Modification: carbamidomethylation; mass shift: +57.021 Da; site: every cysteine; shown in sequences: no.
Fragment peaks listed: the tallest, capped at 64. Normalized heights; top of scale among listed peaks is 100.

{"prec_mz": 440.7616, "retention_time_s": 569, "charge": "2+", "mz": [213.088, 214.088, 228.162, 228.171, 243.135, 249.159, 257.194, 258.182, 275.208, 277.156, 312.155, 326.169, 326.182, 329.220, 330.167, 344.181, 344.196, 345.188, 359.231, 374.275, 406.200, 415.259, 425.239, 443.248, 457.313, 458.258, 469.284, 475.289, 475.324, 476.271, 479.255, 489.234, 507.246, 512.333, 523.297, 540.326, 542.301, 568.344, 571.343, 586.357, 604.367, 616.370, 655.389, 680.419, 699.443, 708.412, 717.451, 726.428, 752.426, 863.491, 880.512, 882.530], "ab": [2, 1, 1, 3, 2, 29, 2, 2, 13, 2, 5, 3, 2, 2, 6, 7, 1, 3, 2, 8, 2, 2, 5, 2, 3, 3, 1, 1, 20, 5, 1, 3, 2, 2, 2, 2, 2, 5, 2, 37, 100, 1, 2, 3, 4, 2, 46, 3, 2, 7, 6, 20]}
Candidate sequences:
  YIETVKK: 99%
Modified residues: none
Theoretical neutral mass: 879.5066 Da
Precursor mass error: +2.4 ppm
Source protein: Parvulin-like PPIase (BruAb1_1919, Q57AV6)
Fragment ions: 228.17 is internal-VK, 243.14 is internal-IE, 249.16 is a2, 258.18 is y2-NH3, 275.21 is y2, 277.16 is b2, 312.16 is internal-ETV-H2O, 326.17 is internal-IET-H2O, 329.22 is internal-TVK, 330.17 is internal-ETV, 344.18 is internal-IET, 359.23 is y6^2, 374.28 is y3, 406.20 is b3, 443.25 is internal-IETV, 457.31 is y4-H2O, 458.26 is internal-ETVK, 475.32 is y4, 489.23 is b4-H2O, 507.25 is b4, 586.36 is y5-H2O, 604.37 is y5, 699.44 is y6-H2O, 717.45 is y6, 880.51 is precursor

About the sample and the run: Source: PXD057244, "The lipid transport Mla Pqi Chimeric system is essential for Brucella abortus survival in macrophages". The sample comes from Brucella abortus. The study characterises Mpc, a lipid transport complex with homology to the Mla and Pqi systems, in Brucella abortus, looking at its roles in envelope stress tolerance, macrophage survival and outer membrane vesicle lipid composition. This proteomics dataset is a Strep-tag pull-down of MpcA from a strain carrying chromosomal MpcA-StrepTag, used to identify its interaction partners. Conditions of this sample: material: cell lysate; extract: Strep-tag affinity pull-down of MpcA (MagStrep XT beads). The protease here was trypsin. For these measurements the instrument was timsTOF Pro.